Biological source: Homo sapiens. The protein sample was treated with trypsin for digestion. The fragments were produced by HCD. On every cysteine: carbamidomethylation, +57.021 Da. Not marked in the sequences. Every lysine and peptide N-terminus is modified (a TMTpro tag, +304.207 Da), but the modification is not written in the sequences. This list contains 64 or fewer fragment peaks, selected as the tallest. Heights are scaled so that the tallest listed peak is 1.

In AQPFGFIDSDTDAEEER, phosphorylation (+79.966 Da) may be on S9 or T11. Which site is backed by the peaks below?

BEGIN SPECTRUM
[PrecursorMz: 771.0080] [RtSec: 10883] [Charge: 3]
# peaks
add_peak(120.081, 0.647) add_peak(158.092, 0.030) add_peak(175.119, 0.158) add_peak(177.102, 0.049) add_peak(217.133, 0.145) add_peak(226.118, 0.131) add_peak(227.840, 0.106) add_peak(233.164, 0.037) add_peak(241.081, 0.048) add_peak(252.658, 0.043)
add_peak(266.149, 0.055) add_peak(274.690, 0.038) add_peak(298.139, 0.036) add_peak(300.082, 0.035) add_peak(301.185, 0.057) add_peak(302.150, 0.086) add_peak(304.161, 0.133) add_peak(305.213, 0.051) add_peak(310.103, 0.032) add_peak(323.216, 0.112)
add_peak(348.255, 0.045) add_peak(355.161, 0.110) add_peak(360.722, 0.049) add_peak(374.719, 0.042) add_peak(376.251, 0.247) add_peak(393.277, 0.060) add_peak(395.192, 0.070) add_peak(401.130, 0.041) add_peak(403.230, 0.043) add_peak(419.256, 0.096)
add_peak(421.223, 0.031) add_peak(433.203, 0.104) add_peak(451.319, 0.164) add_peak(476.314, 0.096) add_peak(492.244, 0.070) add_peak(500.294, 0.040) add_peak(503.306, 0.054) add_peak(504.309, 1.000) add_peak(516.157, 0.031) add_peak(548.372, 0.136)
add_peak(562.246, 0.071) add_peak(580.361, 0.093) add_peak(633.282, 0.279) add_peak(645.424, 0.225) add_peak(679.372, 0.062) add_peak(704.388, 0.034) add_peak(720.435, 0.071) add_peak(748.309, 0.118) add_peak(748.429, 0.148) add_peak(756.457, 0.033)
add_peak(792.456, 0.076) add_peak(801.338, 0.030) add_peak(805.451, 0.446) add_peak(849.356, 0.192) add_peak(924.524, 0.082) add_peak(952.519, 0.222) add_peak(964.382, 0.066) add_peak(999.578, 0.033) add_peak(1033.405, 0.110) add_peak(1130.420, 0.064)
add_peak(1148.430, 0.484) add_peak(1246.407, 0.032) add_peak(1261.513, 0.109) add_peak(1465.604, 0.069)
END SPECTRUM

The fragment evidence, y7 at 849.356 and y8 at 964.382, agrees with S9 but not with T11. Assigned site S9: AQPFGFIDS(+79.97)DTDAEEER.

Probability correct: 99%
Fragment assignments:
  175.119 y1 +R
  304.161 y2 +E
  433.203 y3 +E
  562.246 y4 +E
  633.282 y5 +A
  748.309 y6 +D
  849.356 y7 +T
  964.382 y8 +D
  1246.407 y10 +DS(+79.97)
  376.251 b1 +A
  504.309 b2 +Q
  748.429 b4 +PF
  805.451 b5 +G
  952.519 b6 +F
  158.092 y1-NH3
  1033.405 y9-H3PO4
  1148.430 y10-H3PO4
  1261.513 y11-H3PO4
  1465.604 y13-H3PO4
  348.255 a1
  476.314 a2
  720.435 a4
  924.524 a6
  226.118 QP internal
  302.150 PFG internal
  120.081 imm(F)
  305.213 tag ion